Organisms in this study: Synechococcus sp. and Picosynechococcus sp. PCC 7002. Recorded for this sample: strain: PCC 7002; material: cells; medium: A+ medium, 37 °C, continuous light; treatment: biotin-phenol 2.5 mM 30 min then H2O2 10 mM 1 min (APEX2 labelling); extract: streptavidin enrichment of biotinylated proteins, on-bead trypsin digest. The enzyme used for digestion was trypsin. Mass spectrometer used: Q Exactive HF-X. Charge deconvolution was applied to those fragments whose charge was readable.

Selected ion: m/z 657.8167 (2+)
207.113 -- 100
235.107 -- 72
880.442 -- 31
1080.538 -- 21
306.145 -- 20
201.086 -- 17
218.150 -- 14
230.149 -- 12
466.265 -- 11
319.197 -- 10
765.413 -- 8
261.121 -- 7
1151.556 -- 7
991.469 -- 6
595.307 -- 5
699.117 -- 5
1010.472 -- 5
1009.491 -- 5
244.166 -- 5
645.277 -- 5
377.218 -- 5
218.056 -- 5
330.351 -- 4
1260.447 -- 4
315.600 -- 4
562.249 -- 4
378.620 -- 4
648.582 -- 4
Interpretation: YAAEN(+0.98)GLEFTKA
Assignment confidence: firm
Elemental formula: C59H87N13O21; Calculated monoisotopic mass: 1313.6139 Da; Error: +3.7 ppm; Explained intensity: 81%; Cleavages seen: 9 of 11; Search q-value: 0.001; Protein match: Photosystem II reaction center Psb28 protein (psb28, B1XL01); Residues whose order the peaks leave open: G6-L7, K11-A12
Marked peaks: {"201.086": "int. AE", "207.113": "a2", "218.150": "y2", "230.149": "int. TK", "235.107": "b2", "306.145": "b3", "319.197": "y3", "377.218": "int. FTK", "466.265": "y4", "595.307": "y5", "765.413": "y7", "880.442": "y8", "991.469": "y9-H2O", "1009.491": "y9", "1151.556": "y11"}